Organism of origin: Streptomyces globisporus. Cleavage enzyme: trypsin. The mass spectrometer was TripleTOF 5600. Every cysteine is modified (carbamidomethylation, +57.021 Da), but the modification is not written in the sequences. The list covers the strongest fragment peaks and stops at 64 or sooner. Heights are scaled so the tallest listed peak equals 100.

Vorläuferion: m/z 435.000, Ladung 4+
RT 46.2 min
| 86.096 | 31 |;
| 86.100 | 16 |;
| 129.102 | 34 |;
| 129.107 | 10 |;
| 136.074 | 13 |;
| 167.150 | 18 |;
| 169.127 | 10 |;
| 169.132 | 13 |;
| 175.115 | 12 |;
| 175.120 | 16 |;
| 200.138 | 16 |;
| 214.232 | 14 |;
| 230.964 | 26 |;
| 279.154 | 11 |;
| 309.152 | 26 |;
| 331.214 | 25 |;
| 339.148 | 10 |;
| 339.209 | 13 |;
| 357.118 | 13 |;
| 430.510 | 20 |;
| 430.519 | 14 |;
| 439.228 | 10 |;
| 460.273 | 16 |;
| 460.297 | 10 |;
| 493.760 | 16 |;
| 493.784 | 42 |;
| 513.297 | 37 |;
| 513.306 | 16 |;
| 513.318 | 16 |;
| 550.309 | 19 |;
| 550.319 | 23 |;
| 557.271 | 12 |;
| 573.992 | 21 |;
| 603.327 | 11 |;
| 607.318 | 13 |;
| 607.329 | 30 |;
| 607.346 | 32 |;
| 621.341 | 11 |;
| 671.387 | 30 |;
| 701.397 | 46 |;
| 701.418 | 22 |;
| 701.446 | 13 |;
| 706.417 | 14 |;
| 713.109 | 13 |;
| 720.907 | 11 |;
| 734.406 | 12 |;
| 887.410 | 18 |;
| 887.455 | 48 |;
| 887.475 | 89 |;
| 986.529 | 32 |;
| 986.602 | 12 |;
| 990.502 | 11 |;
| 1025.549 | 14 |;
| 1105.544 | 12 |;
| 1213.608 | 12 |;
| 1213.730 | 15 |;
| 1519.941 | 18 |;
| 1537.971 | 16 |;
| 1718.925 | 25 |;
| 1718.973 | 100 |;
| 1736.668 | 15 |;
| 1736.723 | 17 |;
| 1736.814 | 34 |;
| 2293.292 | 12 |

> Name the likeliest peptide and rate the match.
QAPVKNLVGEVRDGVR
Reliability: secure, 99%
Not ruled out: -

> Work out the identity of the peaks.
175.120 y1, 331.214 y3, 701.397 y6, 887.475 y8, 986.529 y9, 550.319 y10++, 607.329 y11++, 671.387 y12++, 720.907 y13++, 513.297 y14+++, 621.341 b6-NH3, 734.406 b7-NH3, 86.096 immonium L/I

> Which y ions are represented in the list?
y1, y3, y6, y8, y9, y10, y11, y12, y13 and y14.

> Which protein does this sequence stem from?
Phosphoserine aminotransferase (serC, A0A927BLK8), residues 46 to 61.

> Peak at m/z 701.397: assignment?
The ion y6 gives the peak at m/z 701.397; it corresponds to the last 6 residues (VRDGVR), charge 1+.

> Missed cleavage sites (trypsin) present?
The peptide has 2, after K5 and R12.